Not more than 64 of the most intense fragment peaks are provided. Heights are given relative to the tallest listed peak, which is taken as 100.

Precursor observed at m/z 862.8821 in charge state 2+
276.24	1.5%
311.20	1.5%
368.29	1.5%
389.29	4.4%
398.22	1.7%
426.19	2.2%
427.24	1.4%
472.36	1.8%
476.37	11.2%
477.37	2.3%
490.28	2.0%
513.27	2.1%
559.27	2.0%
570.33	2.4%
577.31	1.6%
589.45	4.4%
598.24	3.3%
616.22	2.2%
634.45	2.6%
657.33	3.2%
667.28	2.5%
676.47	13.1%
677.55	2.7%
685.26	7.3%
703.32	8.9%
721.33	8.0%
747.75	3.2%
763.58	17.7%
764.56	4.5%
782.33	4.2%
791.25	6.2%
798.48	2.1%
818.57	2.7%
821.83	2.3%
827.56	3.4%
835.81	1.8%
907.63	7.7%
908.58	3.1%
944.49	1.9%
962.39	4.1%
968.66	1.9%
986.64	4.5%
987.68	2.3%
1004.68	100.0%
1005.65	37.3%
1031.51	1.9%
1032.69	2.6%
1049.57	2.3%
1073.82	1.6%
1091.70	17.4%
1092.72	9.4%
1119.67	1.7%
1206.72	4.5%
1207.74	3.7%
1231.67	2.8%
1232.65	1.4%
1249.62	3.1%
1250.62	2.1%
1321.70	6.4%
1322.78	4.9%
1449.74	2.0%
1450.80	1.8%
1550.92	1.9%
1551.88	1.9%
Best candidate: GSSGDS[Formyl]DSPGSSSLSLTR
Reliability: 80%
Next best: GSS[Formyl]GDSDSPGSSSLSLTR (5%)
From protein: SH3 and PX domain-containing protein 2A (SH3PXD2A, Q5TCZ1); Measured neutral mass: 1723.750 Da
Peak labels for the leading candidate:
mz,ion
276.24,y2
389.29,y3
476.37,y4
477.37,y4 M+1
589.45,y5
616.22,b7-H2O
676.47,y6
677.55,y6 M+1
703.32,b8-H2O
721.33,b8
763.58,y7
764.56,y7 M+1
907.63,y9
908.58,y9 M+1
962.39,b11
986.64,y10-H2O
1004.68,y10
1005.65,y10 M+1
1049.57,b12
1091.70,y11
1092.72,y11 M+1
1206.72,y12
1207.74,y12 M+1
1231.67,b14-H2O
1232.65,b14-H2O M+1
1249.62,b14
1250.62,b14 M+1
1321.70,y13
1322.78,y13 M+1
1449.74,b16
1450.80,b16 M+1

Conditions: Material from Homo sapiens was analysed. The sample: strain: MDA-MB-231; material: cells; extract: avidin pulldown of biotinylated proteins. Cleaved with trypsin. Run on LTQ Orbitrap Velos. MS2 resolution: low (0.5 m/z tolerance).